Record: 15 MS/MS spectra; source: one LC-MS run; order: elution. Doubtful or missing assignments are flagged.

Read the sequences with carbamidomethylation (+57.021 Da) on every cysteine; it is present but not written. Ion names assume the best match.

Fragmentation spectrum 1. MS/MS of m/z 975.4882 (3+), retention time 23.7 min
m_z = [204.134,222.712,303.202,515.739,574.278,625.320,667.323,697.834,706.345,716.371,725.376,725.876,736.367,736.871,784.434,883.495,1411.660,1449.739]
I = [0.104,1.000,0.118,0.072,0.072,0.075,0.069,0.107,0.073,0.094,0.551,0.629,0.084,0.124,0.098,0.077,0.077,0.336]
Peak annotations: nothing assigned
Proposed peptides: no reliable match

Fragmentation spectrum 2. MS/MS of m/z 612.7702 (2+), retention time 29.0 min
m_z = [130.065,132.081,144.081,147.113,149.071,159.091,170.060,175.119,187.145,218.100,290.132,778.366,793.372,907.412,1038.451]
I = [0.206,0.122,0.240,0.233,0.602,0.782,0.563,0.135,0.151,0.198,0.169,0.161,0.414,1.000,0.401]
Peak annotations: 907.412 [y9]; 159.091 [imm W]; 793.372 [y8]; 1038.451 [y10]; 147.113 [y1]; 290.132 [a2]
Proposed peptides:
* WMNSNSSEAAK [very likely]
Mods: none | Calculated mass: 1223.5241 Da | Error: +1.4 ppm | Matched intensity: 56% | Cleavages seen: 4 of 10 | From protein: EF-hand domain-containing protein (KK1_043589, A0A151QYG9) | Residues: 512-522 | Residues whose order the peaks leave open: S4-A10

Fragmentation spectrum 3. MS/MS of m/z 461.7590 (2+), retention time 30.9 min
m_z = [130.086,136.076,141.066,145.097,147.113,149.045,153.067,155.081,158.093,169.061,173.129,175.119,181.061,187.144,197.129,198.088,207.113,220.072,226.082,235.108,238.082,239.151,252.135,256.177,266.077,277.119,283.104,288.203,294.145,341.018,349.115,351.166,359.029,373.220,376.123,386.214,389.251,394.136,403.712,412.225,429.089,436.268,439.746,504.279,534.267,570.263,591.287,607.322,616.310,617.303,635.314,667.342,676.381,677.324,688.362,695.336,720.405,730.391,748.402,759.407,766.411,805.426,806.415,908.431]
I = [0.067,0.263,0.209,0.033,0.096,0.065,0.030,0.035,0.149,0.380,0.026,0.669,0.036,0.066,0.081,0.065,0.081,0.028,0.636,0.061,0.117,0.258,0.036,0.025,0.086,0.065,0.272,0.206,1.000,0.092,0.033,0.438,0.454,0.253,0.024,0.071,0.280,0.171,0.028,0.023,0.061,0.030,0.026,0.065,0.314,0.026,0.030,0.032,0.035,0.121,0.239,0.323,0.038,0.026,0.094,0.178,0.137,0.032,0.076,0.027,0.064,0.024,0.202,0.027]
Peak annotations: 175.119 [y1]; 667.342 [y5]; 534.267 [b4]; 389.251 [y3]; 136.076 [imm Y]; 239.151 [b2-NH3]; 635.314 [b5]; 288.203 [y2]; 806.415 [y6-NH3]; 158.093 [y1-NH3]; 720.405 [a6]; 617.303 [b5-H2O]; 748.402 [b6]; 504.279 [y4]; 607.322 [a5]; 730.391 [b6-H2O]; 403.712 [y6-NH3++]; 256.177 [b2]; 805.426 [y6-H2O]; 412.225 [y6++]
Proposed peptides:
* VRYDTLR [very likely]
Mods: none | Calculated mass: 921.5032 Da | Error: +0.3 ppm | Matched intensity: 38% | Cleavages seen: 6 of 6 | Residues whose order the peaks leave open: none

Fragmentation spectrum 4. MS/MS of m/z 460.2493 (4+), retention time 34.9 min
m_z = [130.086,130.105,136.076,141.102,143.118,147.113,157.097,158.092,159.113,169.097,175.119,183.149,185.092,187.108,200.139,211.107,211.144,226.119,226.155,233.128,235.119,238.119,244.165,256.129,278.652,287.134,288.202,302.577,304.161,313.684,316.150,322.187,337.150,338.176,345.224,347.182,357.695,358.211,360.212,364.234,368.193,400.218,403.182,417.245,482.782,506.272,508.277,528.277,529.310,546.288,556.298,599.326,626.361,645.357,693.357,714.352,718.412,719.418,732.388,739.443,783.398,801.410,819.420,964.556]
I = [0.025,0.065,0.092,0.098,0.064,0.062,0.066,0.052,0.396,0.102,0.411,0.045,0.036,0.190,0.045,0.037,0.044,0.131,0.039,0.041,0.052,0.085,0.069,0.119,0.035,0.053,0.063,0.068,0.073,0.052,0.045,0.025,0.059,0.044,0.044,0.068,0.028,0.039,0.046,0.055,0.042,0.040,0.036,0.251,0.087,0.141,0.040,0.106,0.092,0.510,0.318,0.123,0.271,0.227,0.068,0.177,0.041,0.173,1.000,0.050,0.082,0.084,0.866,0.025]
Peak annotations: nothing assigned
Proposed peptides: unassigned

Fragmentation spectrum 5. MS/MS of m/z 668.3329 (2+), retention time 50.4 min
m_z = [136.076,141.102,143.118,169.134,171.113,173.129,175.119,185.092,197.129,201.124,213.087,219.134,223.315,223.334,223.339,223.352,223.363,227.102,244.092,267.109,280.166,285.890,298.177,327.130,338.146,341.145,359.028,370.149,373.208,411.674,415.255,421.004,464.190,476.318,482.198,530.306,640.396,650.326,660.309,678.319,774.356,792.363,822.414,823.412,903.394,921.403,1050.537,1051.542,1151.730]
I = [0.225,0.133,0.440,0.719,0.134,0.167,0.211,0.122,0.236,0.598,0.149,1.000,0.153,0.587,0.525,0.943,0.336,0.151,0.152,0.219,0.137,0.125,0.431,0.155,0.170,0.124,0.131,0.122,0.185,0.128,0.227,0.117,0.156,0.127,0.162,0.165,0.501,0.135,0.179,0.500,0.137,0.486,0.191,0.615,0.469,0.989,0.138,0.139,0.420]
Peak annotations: 219.134 [y2]; 921.403 [b9]; 201.124 [y2-H2O]; 678.319 [b7]; 792.363 [b8]; 903.394 [b9-H2O]; 298.177 [internal-PVT]; 415.255 [y4]; 267.109 [b2]; 660.309 [b7-H2O]; 338.146 [b3]; 482.198 [b5]; 464.190 [b5-H2O]; 1051.542 [y11-H2O]; 774.356 [b8-H2O]; 280.166 [internal-PVT-H2O]; 650.326 [a7]; 341.145 [internal-NEP]
Proposed peptides:
* EHASGPVNEPVTV [very likely]
Mods: none | Calculated mass: 1334.6466 Da | Error: +3.4 ppm | Matched intensity: 42% | Cleavages seen: 7 of 12 | From protein: dihydrolipoyl dehydrogenase (KK1_046397, A0A151QR82) | Residues: 545-557 | Residues whose order the peaks leave open: E1-H2, S4-G5, P6-V7, P10-V11, T12-V13

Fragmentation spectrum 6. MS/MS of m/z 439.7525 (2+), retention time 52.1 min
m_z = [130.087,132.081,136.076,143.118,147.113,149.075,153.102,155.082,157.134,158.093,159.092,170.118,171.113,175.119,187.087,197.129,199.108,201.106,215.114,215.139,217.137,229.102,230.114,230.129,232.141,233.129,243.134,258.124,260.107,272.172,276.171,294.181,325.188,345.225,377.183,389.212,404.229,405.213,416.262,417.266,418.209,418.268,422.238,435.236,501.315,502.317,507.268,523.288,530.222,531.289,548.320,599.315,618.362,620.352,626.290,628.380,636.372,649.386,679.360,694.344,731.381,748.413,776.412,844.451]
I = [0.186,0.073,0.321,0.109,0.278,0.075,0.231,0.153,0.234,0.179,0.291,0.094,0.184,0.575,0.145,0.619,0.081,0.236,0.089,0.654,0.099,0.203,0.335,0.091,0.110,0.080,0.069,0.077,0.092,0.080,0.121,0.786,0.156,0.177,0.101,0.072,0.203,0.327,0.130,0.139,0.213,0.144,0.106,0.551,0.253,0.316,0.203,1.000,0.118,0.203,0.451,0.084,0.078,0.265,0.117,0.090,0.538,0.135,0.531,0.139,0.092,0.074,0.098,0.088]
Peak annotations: 523.288 [y4]; 294.181 [y2]; 215.139 [a2]; 636.372 [y5]; 405.213 [y3-NH3]; 147.113 [y1]; 404.229 [y3-H2O]; 130.087 [y1-NH3]; 276.171 [y2-H2O]; 422.238 [y3]; 377.183 [internal-TQF]; 618.362 [y5-H2O]; 243.134 [b2]
Proposed peptides:
* EIITQFK [very likely]
Mods: none | Calculated mass: 877.4909 Da | Error: -0.5 ppm | Matched intensity: 31% | Cleavages seen: 5 of 6 | From protein: Alpha-mannosidase (KK1_037048, A0A151RGK0) | Residues: 714-720 | Residues whose order the peaks leave open: E1-I2

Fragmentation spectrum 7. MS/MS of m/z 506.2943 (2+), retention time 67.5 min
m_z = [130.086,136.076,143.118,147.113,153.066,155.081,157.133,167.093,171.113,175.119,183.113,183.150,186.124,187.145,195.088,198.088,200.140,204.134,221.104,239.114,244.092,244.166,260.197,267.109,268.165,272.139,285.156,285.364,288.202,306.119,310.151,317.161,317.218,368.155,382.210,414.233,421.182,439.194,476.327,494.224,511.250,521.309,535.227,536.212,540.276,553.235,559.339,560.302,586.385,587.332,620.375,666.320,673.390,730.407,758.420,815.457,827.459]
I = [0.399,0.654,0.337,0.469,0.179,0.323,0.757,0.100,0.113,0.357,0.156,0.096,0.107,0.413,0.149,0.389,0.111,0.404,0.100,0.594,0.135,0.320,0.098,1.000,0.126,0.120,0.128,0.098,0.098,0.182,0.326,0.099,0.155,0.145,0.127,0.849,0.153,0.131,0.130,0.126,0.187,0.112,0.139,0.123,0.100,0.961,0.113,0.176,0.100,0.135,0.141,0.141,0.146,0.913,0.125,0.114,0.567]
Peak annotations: 730.407 [y7]; 414.233 [y8++]; 157.133 [a2]; 827.459 [y8]; 147.113 [y1]; 204.134 [y2]; 130.086 [y1-NH3]; 511.250 [internal-PGLNE]; 560.302 [y5]; 317.218 [y3]; 673.390 [y6]; 285.156 [internal-GLN]; 382.210 [internal-PGLN]; 268.165 [internal-IPG]; 272.139 [y5-NH3++]; 186.124 [y2-H2O]
Proposed peptides:
* AIPGLNELGK [very likely]
Mods: none | Calculated mass: 1010.5760 Da | Error: -2.0 ppm | Matched intensity: 37% | Cleavages seen: 7 of 9 | From protein: Protease htpX isogeny 2 (KK1_005341, A0A151U0F2) | Residues: 81-90 | Residues whose order the peaks leave open: A1-I2, N6-E7

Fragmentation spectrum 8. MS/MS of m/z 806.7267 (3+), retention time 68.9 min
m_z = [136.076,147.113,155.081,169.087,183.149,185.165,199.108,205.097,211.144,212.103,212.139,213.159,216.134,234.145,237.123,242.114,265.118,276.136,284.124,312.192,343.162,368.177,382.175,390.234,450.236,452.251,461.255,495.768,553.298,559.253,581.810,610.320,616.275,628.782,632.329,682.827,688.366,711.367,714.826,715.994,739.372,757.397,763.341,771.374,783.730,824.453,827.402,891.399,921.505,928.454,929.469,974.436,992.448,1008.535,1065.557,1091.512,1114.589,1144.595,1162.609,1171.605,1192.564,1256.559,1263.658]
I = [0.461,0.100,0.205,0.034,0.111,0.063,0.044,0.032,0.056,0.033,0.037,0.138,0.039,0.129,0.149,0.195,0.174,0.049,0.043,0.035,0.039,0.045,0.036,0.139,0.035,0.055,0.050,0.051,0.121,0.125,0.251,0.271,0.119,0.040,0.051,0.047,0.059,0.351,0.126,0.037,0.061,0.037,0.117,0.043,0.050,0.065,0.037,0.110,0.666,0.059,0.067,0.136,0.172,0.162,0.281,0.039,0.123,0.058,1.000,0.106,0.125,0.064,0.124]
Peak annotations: nothing assigned
Proposed peptides: unknown

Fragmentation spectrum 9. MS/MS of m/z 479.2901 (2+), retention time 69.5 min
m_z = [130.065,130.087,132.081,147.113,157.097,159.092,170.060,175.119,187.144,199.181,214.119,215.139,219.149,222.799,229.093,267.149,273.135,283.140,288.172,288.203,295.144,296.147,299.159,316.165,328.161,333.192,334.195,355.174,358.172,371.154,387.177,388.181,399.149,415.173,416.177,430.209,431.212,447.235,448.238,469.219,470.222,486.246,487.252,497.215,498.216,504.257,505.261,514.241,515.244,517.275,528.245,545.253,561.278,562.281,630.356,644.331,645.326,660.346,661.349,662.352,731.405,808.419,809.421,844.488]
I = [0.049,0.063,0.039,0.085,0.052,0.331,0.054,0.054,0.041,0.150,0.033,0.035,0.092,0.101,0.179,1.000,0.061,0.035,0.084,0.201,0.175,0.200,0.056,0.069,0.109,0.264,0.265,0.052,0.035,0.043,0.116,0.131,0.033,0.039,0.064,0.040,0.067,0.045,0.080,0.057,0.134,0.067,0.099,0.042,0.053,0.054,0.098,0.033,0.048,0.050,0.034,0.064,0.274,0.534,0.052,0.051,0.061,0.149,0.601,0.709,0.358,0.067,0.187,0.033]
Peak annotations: 731.405 [y6]; 288.203 [y2]; 199.181 [a2]; 175.119 [y1]; 630.356 [y5]; 517.275 [y4]; 844.488 [y7]
Proposed peptides:
* LITINDLR [very likely]
Mods: none | Calculated mass: 956.5655 Da | Error: +0.2 ppm | Matched intensity: 11% | Cleavages seen: 6 of 7 | From protein: UDP-glucose:glycoprotein glucosyltransferase 1 (KK1_017746, A0A151T7Z7) | Residues: 1179-1186 | Residues whose order the peaks leave open: N5-D6

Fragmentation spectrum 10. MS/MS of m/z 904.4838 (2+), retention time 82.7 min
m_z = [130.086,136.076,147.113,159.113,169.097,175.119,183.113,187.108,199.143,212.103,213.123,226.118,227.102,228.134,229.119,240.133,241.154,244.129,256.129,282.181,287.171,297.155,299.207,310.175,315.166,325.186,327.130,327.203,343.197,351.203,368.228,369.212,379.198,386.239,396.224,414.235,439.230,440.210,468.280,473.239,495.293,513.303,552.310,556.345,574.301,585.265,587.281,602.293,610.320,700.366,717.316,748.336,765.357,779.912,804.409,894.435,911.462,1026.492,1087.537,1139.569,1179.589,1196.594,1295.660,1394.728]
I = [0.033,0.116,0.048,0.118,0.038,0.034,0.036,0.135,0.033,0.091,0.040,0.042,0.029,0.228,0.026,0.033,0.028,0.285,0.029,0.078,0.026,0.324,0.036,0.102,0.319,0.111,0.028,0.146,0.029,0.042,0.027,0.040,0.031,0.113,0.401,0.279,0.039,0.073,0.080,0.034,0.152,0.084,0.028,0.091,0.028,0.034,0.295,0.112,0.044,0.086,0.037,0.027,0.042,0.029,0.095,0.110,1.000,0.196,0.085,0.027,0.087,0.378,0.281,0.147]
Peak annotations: nothing assigned
Proposed peptides: unidentified

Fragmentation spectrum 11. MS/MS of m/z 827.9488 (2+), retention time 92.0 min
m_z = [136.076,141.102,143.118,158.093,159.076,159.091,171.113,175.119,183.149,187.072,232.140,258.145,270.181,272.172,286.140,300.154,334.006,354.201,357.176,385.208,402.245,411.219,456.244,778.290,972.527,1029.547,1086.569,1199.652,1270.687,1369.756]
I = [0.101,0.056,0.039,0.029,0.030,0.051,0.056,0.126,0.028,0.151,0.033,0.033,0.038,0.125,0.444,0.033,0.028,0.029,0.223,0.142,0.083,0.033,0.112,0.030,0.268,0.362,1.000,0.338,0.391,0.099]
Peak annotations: 1086.569 [y10]; 286.140 [b3]; 1199.652 [y11]; 175.119 [y1]; 456.244 [b5]; 1369.756 [y13]; 171.113 [b2]; 143.118 [a2]; 258.145 [a3]; 158.093 [y1-NH3]
Proposed peptides:
* IGDLGLAIAMQQPTAR [likely]

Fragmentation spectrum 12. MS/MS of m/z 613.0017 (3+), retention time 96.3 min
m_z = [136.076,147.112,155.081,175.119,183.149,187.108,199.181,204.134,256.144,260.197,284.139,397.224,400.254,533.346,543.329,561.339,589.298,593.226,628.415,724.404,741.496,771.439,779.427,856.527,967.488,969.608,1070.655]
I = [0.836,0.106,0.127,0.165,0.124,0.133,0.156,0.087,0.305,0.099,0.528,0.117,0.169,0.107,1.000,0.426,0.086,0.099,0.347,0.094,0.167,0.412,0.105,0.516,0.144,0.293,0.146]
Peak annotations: 543.329 [y4]; 136.076 [imm Y]; 284.139 [internal-PW]; 561.339 [b5]; 771.439 [y6]; 256.144 [internal-PW-CO]; 967.488 [b8]; 397.224 [internal-IPW]; 533.346 [a5]; 147.112 [y1]; 260.197 [y2]; 724.404 [b6]
Proposed peptides:
* KLGYVYQDVDIPWLK [near certain]
Mods: none | Calculated mass: 1835.9822 Da | Error: +0.6 ppm | Matched intensity: 61% | Cleavages seen: 7 of 14 | Residues whose order the peaks leave open: K1-V5, Q7-D8, D10-I11, P12-W13

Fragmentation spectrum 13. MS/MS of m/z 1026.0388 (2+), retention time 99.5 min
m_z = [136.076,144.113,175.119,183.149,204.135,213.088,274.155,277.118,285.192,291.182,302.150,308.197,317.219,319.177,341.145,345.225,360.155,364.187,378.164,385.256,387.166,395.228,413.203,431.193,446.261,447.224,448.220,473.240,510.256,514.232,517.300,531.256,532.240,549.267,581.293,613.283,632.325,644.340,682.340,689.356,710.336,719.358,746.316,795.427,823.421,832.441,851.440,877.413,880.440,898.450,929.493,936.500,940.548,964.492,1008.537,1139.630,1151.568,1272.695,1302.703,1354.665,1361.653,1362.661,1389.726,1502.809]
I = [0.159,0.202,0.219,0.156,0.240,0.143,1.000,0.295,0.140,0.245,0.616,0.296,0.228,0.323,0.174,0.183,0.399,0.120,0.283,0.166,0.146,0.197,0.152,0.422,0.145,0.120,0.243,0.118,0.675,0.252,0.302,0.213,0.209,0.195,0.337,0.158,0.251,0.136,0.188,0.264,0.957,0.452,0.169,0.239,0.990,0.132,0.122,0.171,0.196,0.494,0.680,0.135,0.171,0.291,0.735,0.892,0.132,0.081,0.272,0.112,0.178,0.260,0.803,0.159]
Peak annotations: nothing assigned
Proposed peptides: unidentified

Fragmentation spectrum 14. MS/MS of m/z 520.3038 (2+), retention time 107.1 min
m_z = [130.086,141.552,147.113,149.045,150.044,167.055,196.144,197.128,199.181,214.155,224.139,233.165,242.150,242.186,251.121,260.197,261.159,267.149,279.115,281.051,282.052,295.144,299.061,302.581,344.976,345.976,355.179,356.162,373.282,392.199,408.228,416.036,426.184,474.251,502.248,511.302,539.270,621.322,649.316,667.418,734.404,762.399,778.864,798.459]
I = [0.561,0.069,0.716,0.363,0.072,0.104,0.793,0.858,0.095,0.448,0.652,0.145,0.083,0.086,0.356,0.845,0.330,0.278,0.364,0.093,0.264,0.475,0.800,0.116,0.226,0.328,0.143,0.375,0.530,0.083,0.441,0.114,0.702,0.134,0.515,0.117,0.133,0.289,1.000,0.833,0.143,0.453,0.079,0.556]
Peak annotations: 649.316 [b5-H2O]; 260.197 [y2]; 667.418 [y5]; 147.113 [y1]; 426.184 [internal-MFF]; 224.139 [b2-H2O]; 130.086 [y1-NH3]; 798.459 [y6]; 373.282 [y3]; 502.248 [b4-H2O]; 295.144 [internal-FF]; 762.399 [b6-H2O]; 214.155 [a2]; 408.228 [internal-FFL]; 356.162 [b3-NH3]; 279.115 [internal-MF]; 251.121 [internal-MF-CO]; 261.159 [internal-FL]; 267.149 [internal-FF-CO]; 233.165 [internal-FL-CO]; 355.179 [b3-H2O]; 539.270 [internal-LMFF]; 511.302 [p-H2O++]; 242.186 [y2-H2O]; 242.150 [b2]; 392.199 [internal-LMF]
Proposed peptides:
* QLMFFLLK [very likely]
Mods: none | Calculated mass: 1038.5936 Da | Error: -0.5 ppm | Matched intensity: 69% | Cleavages seen: 5 of 7 | From protein: Allene oxide synthase (KK1_031410, A0A151RWW6) | Residues: 170-177 | Residues whose order the peaks leave open: Q1-L2

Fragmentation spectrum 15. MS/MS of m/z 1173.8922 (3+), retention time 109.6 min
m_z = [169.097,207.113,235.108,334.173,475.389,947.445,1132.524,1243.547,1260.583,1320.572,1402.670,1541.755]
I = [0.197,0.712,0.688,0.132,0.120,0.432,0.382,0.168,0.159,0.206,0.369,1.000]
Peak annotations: 1541.755 [y14]; 207.113 [a2]; 235.108 [b2]; 947.445 [y8]; 1132.524 [y10]; 169.097 [internal-PA]; 1243.547 [y11-NH3]; 1260.583 [y11]; 334.173 [b3]
Proposed peptides:
* SFVDQPAFTDLHWGMFVPAIQGQGTEEQQQK [toss-up]

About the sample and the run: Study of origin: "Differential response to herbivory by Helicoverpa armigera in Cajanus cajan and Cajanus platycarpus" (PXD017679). Origin (species): Cajanus cajan. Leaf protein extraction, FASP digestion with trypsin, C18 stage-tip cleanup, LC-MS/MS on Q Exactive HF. Sample details: material: leaf. The proteins were cleaved with trypsin. Acquired on Q Exactive HF.